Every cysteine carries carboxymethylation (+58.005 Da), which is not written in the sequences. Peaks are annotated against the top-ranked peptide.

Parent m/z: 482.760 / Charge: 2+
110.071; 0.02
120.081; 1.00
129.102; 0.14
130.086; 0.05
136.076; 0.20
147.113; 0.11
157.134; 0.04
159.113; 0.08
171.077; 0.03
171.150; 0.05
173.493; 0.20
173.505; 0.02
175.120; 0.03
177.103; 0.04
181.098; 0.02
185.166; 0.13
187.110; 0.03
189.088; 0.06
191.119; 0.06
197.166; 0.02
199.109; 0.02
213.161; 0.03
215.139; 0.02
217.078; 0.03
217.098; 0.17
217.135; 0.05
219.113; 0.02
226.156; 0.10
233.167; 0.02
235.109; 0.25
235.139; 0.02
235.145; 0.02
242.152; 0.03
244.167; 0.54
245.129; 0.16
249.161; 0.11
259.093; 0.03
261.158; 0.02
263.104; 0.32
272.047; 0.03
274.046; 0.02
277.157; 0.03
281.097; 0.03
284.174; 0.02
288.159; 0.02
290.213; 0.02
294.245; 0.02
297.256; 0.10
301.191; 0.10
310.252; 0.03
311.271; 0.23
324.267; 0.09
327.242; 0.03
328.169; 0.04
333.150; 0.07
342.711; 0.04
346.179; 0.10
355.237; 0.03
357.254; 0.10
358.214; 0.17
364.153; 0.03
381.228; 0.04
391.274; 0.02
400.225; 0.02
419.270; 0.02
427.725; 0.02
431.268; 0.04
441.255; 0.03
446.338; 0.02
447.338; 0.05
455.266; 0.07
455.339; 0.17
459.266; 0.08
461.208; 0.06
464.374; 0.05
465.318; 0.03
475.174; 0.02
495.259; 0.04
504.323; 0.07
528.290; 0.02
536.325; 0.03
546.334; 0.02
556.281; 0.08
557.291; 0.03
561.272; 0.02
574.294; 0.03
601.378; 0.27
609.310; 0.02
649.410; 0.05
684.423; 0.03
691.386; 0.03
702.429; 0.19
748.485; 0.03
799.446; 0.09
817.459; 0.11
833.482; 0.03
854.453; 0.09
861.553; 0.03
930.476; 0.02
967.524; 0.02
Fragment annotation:
mz,ion
147.113,y1
244.167,y2
357.254,y3
504.323,y4
601.378,y5
301.191,y5 2+
702.429,y6
817.459,y7
263.104,b2
364.153,b3
461.208,b4
129.102,y1-H2O
130.086,y1-NH3
226.156,y2-H2O
684.423,y6-H2O
342.711,y6-H2O 2+
799.446,y7-H2O
400.225,y7-H2O 2+
235.109,a2
181.098,internal TP-H2O
199.109,internal TP
217.135,internal PF-CO
245.129,internal PF
328.169,internal TPF-H2O
346.179,internal TPF
358.214,internal PFL
459.266,internal TPFL
120.081,Imm-F
ID: FDTPFLPK
Probability correct: 99%
Mods: none; Molecular formula: C48H69N9O12; Bond coverage: 7 of 7; From protein: Ribosomal RNA processing protein 1 homolog B (RRP1B, Q14684); Neutral mass: 963.505 Da

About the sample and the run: Biological source: Homo sapiens. Sample conditions: material: immortalized podocytes, streptavidin pulldown; treatment: BioID bait Cdc42; genotype: wild type. Digestion: trypsin. Measurements were performed with Orbitrap Fusion as the instrument.